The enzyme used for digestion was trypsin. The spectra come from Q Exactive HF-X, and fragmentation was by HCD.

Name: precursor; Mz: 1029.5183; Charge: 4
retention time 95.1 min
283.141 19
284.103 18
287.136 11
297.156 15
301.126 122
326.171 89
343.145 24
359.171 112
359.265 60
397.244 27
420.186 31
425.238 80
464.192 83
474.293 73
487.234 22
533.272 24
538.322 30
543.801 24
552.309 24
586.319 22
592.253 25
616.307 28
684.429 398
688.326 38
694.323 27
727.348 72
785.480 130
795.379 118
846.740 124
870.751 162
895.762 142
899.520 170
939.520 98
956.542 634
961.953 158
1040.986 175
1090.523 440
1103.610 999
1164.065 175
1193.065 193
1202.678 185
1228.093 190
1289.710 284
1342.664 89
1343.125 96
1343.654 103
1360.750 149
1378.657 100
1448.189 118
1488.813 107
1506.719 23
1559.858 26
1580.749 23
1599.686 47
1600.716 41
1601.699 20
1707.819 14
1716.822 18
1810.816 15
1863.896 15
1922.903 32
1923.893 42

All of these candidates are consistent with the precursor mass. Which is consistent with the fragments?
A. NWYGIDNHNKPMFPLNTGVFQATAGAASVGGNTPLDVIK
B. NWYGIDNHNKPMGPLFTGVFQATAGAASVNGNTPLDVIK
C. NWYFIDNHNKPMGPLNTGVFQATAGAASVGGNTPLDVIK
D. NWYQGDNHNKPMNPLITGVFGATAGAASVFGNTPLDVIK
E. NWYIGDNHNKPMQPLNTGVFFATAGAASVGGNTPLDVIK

Best fit: D

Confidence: 99%
Fragment annotation:
284.103 b2-17
287.136 internal GAAS
301.126 b2
326.171 internal PLD
343.145 internal PMN
359.265 y3
420.186 internal FGNT
425.238 internal PLDV
464.192 b3
474.293 y4
538.322 internal PLDVI
543.801 y10-17(2+)
552.309 y10(2+)
592.253 b4
684.429 y6
694.323 b18(3+)
727.348 b19(3+)
785.480 y7
795.379 b21(3+)
899.520 y8
939.520 y9-17
956.542 y9
961.953 b16(2+)
1040.986 b18(2+)
1090.523 b19(2+)
1103.610 y10
1164.065 b20(2+)
1202.678 y11
1228.093 b22(2+)
1289.710 y12
1360.750 y13
1448.189 b28-18(2+)
1488.813 y15
1506.719 b29(2+)
1559.858 y16
1599.686 b13
1707.819 b33-17(2+)
1922.903 b16
1923.893 b16 M+1